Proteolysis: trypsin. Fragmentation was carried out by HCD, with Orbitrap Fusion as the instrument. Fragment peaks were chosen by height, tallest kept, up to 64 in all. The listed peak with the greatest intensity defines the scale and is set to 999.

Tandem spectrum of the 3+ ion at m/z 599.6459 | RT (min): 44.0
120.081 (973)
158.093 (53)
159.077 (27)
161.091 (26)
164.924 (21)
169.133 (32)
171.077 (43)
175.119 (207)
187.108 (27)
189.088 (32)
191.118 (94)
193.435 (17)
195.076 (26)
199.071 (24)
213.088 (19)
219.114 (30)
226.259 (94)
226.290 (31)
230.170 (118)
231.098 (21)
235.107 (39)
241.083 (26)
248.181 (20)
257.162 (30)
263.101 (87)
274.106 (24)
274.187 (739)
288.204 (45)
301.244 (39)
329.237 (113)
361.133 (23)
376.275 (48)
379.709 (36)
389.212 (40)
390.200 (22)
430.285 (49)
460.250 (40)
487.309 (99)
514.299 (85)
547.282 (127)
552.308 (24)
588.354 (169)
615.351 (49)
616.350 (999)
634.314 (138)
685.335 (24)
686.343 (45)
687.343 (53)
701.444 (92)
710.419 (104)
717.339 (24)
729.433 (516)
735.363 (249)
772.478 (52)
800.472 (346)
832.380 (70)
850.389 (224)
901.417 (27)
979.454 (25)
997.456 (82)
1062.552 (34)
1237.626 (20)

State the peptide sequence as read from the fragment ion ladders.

A precursor at m/z 599.6459 with charge 3+ means a neutral mass of 1795.916 Da.

Beginning at water plus a proton (19.018), read the y ions from the C-terminus:
y1 175.119: +156.101 = R
y2 274.187: +99.068 = V
y3 389.212: +115.025 = D
y4 460.250: +71.038 = A
y5 547.282: +87.032 = S
y6 634.314: +87.032 = S
y7 735.363: +101.049 = T
y8 850.389: +115.026 = D
y9 997.456: +147.067 = F
MH+ - last y ion: 799.47 = a gap, not read here

Series: b; read from: N-terminus; start: a proton (1.007):
b1 329.237: +328.230 = V with the terminal +229.16
b2 430.285: +101.048 = T
b3 487.309: +57.024 = G
b4 616.350: +129.041 = E
b5 729.433: +113.083 = L/I
b6 800.472: +71.039 = A

This spectrum was matched to (tmt)-VTGELAFDTSSADVR, which has a computed mass of 1795.915 Da. The mass differences alone cannot distinguish L from I.

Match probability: 99%
Annotated peaks: b4 at 616.350, F immonium at 120.081, y2 at 274.187, b5 at 729.433, b6 at 800.472, y7 at 735.363, y8 at 850.389, y1 at 175.119, a4 at 588.354, y6 at 634.314, y5 at 547.282, intact tag at 230.170, b1 at 329.237, b3 at 487.309, internal AF-CO at 191.118, internal FD at 263.101, y9 at 997.456, y8-H2O at 832.380, y1-NH3 at 158.093, a6 at 772.478, b2 at 430.285, internal TS-H2O at 171.077, y3 at 389.212, y4 at 460.250, internal FD-CO at 235.107, a1 at 301.244, internal TS at 189.088, internal AF at 219.114, y2-NH3 at 257.162, internal TG at 159.077, internal TS-CO at 161.091, y9-H2O at 979.454, internal SSAD at 361.133